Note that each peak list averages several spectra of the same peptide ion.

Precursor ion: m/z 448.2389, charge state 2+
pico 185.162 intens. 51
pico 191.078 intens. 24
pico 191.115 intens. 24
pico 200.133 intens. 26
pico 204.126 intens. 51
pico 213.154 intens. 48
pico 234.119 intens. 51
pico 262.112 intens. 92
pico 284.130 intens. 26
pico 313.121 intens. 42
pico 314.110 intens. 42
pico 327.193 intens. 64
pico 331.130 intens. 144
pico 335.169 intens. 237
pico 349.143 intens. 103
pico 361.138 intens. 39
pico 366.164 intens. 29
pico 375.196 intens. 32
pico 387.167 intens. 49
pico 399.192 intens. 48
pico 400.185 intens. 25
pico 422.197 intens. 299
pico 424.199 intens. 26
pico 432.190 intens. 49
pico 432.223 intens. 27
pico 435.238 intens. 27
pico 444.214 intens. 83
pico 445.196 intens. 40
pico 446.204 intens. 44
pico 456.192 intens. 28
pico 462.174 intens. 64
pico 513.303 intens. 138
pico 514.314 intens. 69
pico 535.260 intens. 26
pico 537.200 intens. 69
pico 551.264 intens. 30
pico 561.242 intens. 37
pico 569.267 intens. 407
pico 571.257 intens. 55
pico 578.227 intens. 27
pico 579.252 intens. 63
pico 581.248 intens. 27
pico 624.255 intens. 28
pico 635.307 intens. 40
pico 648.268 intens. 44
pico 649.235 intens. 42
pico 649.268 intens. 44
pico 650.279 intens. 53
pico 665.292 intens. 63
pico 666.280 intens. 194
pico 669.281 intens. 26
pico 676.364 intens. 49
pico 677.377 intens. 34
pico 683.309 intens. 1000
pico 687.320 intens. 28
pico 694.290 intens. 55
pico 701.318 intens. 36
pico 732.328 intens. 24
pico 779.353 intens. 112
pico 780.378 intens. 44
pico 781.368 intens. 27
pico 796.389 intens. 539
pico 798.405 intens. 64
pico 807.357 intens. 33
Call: VLNFSMGK (prob. 0.99)
Formula: C40H66N10O11S
Calculated mass: 894.4633 Da
Backbone bonds with an ion: 6 of 7
Order not shown by the fragments: G7-K8
What each peak is:
pico 185.162 intens. 51 a2
pico 191.078 intens. 24 ?
pico 191.115 intens. 24 ?
pico 200.133 intens. 26 ?
pico 204.126 intens. 51 y2
pico 213.154 intens. 48 b2
pico 234.119 intens. 51 int. NF-CO
pico 262.112 intens. 92 int. NF
pico 284.130 intens. 26 ?
pico 313.121 intens. 42 ?
pico 314.110 intens. 42 ?
pico 327.193 intens. 64 b3
pico 331.130 intens. 144 int. NFS-H2O
pico 335.169 intens. 237 y3
pico 349.143 intens. 103 int. NFS
pico 361.138 intens. 39 ?
pico 366.164 intens. 29 ?
pico 375.196 intens. 32 int. LNF
pico 387.167 intens. 49 ?
pico 399.192 intens. 48 ?
pico 400.185 intens. 25 ?
pico 422.197 intens. 299 y4
pico 424.199 intens. 26 ?
pico 432.190 intens. 49 ?
pico 432.223 intens. 27 ?
pico 435.238 intens. 27 ?
pico 444.214 intens. 83 ?
pico 445.196 intens. 40 ?
pico 446.204 intens. 44 ?
pico 456.192 intens. 28 ?
pico 462.174 intens. 64 ?
pico 513.303 intens. 138 ?
pico 514.314 intens. 69 ?
pico 535.260 intens. 26 ?
pico 537.200 intens. 69 ?
pico 551.264 intens. 30 y5-H2O
pico 561.242 intens. 37 ?
pico 569.267 intens. 407 y5
pico 571.257 intens. 55 ?
pico 578.227 intens. 27 ?
pico 579.252 intens. 63 ?
pico 581.248 intens. 27 ?
pico 624.255 intens. 28 ?
pico 635.307 intens. 40 ?
pico 648.268 intens. 44 ?
pico 649.235 intens. 42 ?
pico 649.268 intens. 44 ?
pico 650.279 intens. 53 ?
pico 665.292 intens. 63 y6-H2O
pico 666.280 intens. 194 y6-NH3
pico 669.281 intens. 26 ?
pico 676.364 intens. 49 ?
pico 677.377 intens. 34 ?
pico 683.309 intens. 1000 y6
pico 687.320 intens. 28 ?
pico 694.290 intens. 55 ?
pico 701.318 intens. 36 ?
pico 732.328 intens. 24 b7-NH3
pico 779.353 intens. 112 y7-NH3
pico 780.378 intens. 44 ?
pico 781.368 intens. 27 ?
pico 796.389 intens. 539 y7
pico 798.405 intens. 64 ?
pico 807.357 intens. 33 ?

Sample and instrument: Sample species: Zea mays. Precursors were fragmented using CID.